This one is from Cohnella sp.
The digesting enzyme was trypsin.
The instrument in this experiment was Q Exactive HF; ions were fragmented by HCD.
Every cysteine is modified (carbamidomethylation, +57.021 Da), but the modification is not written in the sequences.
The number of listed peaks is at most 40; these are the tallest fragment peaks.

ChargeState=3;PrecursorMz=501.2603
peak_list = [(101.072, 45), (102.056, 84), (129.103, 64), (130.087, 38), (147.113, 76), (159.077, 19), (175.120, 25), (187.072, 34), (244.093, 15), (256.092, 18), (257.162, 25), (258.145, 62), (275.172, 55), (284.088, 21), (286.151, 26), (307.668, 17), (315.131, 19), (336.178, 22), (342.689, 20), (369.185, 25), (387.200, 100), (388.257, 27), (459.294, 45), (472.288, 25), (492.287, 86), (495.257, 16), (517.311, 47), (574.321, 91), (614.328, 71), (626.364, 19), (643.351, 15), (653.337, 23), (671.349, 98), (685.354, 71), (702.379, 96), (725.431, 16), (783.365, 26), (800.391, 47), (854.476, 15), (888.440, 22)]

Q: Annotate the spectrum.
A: 101.072 imm. Q, 102.056 imm. E, 129.103 y_1-18, 130.087 y_1-17, 147.113 y_1, 159.077 GE-28 internal, 187.072 GE internal, 244.093 QD internal, 257.162 y_2-18, 258.145 y_2-17, 275.172 y_2, 286.151 b_2, 307.668 b_5^2, 315.131 GEQ internal, 336.178 b_6^2, 342.689 y_6-18^2, 369.185 b_3-18, 387.200 b_3, 388.257 y_3, 459.294 y_4, 495.257 p-18^3, 574.321 y_5, 614.328 b_5, 643.351 a_6, 653.337 b_6-18, 671.349 b_6, 685.354 y_6-17, 702.379 y_6, 783.365 b_7-17, 800.391 b_7, 888.440 y_8

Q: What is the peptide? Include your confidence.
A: RETLNGEQDAIQK (prob. 0.99)

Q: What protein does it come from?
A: Large ribosomal subunit protein bL17 (rplQ, A0A3D9HUL4, Cohnella phaseoli), residues 68 to 80; the same sequence is also encoded elsewhere (other genes: 1).